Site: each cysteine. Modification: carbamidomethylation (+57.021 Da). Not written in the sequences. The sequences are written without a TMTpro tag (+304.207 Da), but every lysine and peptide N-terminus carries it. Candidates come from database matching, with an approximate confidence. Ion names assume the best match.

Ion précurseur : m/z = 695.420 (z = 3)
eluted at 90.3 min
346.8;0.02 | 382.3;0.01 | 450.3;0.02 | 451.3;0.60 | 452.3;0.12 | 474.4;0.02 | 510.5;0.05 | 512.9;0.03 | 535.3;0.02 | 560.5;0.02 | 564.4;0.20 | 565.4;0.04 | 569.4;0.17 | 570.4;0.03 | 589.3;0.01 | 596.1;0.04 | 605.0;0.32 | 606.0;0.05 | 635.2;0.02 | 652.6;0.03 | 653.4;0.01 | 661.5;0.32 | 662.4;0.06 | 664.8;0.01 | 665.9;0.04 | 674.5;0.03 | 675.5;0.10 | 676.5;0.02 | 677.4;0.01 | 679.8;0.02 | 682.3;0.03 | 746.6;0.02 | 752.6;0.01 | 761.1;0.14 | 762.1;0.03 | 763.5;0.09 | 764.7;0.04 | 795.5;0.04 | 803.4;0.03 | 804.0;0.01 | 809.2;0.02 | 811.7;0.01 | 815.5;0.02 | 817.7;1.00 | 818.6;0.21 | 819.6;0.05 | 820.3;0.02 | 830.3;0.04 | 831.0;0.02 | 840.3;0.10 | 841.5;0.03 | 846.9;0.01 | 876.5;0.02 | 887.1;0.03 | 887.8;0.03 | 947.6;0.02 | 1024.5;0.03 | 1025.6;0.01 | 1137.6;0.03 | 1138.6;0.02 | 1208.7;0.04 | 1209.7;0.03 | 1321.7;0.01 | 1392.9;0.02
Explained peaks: b12^2+ (817.7) | y1 (451.3) | b8^2+ (605.0) | b9^2+ (661.5) | y2 (564.4) | b7^2+ (569.4) | b11^2+ (761.1) | y1 iso1 (452.3) | y3-NH3 (675.5) | y4 (763.5) | b4 (795.5) | b8 (1208.7) | y2 iso1 (565.4) | y4 iso1 (764.7) | y3-H2O (674.5) | b6 (1024.5) | b7 (1137.6) | b6^2+ (512.9) | b8 iso1 (1209.7) | b3 (682.3) | b7-H2O^2+ (560.5) | y6^2+ (474.4) | y3^2+ (346.8) | y5 (876.5) | b2 (535.3) | y3-NH3 iso1 (676.5) | b7 iso1 (1138.6) | y6 (947.6) | b6 iso1 (1025.6) | b9 (1321.7)
Ranked matches: {"MVFIN[+0.9840]NIALAQIK": "50%", "MVFINN[+0.9840]IALAQIK": "45%"}
Protein's organism: Homo sapiens

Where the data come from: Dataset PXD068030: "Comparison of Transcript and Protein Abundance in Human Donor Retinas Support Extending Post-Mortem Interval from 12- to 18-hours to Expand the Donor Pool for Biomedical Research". Organism: Homo sapiens. Sample details: material: retina (macular punch inferior to fovea); mixed in multiplex: post-mortem interval 12 h and 18 h, 7 donors; fraction: high pH fraction 33% acetonitrile. The proteins had been digested by trypsin. Spectra were recorded on Orbitrap Eclipse using CID fragmentation. Fragment tolerance: 0.5 m/z.